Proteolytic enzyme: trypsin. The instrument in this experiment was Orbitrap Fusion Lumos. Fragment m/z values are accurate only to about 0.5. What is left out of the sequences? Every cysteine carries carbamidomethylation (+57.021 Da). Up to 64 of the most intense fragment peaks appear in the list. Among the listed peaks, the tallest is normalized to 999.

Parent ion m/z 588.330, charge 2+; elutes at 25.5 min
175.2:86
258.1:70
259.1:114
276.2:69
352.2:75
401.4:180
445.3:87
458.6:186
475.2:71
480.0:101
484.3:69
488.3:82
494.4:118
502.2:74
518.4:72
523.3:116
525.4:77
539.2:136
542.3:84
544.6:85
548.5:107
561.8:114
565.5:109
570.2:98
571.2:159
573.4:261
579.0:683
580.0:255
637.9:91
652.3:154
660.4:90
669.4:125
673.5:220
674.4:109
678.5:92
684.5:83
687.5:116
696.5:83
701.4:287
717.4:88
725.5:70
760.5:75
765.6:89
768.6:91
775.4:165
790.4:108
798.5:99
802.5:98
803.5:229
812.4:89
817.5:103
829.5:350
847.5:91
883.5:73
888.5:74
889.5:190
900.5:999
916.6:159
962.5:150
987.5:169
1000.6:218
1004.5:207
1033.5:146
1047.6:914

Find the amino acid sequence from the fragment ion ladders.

The precursor at m/z 588.330, charge 2+, has a neutral mass of 1174.645 Da.

y ions, from the C-terminus, starting at water plus a proton (19.018):
y1 175.2: +156.2 = R
y3 401.4: +226.2 = a gap that may be E + P, or L/I + L/I (this step gives no order)
y5 573.4: +172.0 = a gap that may be A + T, or D + G (this step gives no order)
y6 701.4: +128.0 = K/Q
y7 829.5: +128.1 = K/Q
y8 900.5: +71.0 = A
y9 1047.6: +147.1 = F
Gap from the last y ion to MH+: 128.1 = K/Q

b ions: N-terminus first, starting mass one proton (1.007):
b2 276.2: +275.2 = a gap that may be C(+57.02) + D, or F + K/Q, or K/Q + M(+15.99) (this step gives no order)
b4 475.2: +199.0 = a gap that may be A + K/Q (this step gives no order)
b6 660.4: +185.2 = a gap that may be A + N, or G + K/Q (this step gives no order)
b7 775.4: +115.0 = D
b8 888.5: +113.1 = L/I
Delta (MH+ - H2O - last b): 269.1 = a gap that may be L/I + R (this step gives no order)

Between the cleavages of b 660.4 and y 573.4, by the precursor mass: 57.1 = G
Between the cleavages of b 888.5 and y 175.2, by the precursor mass: 113.0 = L/I

Spectrum assigned to KFAQQGDLIR (calc. 1174.646 Da). The masses do not tell L from I or K from Q, so that choice is not read from the ladders.

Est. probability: 99%
Peak identities:
y1 175.2
y3 401.4
y5 573.4
y6 701.4
y7 829.5
y8 900.5
y9 1047.6
b2 276.2
b4 475.2
b6 660.4
b7 775.4
b8 888.5
y8-NH3 883.5
b2-H2O 258.1
b2-NH3 259.1
p-H2O^2+ 579.0